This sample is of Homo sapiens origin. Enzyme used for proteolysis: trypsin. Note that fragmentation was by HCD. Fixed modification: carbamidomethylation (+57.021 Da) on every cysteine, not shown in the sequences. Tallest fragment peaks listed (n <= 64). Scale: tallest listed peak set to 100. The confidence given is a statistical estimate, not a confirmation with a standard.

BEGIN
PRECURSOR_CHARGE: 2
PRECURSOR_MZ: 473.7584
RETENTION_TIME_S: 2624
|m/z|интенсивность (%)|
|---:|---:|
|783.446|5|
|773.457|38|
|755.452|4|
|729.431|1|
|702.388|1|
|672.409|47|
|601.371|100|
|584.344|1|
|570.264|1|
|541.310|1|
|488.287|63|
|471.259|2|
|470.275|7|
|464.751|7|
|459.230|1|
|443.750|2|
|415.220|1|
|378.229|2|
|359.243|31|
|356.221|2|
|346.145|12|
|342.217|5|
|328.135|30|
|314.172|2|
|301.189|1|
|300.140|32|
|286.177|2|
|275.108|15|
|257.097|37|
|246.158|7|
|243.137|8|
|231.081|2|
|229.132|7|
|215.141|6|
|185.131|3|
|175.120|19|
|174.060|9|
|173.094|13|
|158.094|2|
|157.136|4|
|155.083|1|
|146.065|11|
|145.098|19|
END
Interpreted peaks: y5 601.371 | y4 488.287 | y6 672.409 | y7 773.457 | b2-H2O 257.097 | y3 359.243 | b3-H2O 328.135 | y1 175.120 | TA-CO internal 145.098 | b2 275.108 | TA internal 173.094 | b3 346.145 | a1 146.065 | b1 174.060 | LE internal 243.137 | y2 246.158 | y2-NH3 229.132 | precursor-H2O 2+ 464.751 | y4-H2O 470.275 | LE-CO internal 215.141 | y3-NH3 342.217 | AL-CO internal 157.136 | y7-H2O 755.452 | AL internal 185.131 | ALE internal 314.172 | y4-NH3 471.259 | y1-NH3 158.094 | y7-H2O 2+ 378.229 | LEL internal 356.221 | TAL internal 286.177 | b5-H2O 570.264 | TA-H2O internal 155.083 | y5 2+ 301.189 | b4 459.230 | y5-NH3 584.344 | TALE internal 415.220
Sequence: [+42.0106]-MTALELAR (99%)
Modified residues: acetylation on the N-terminus
Theoretical neutral mass: 945.4954 Da
Cleavages seen: 7 of 7
Protein match: Dehydrogenase/reductase SDR family member 13 (DHRS13, Q6UX07)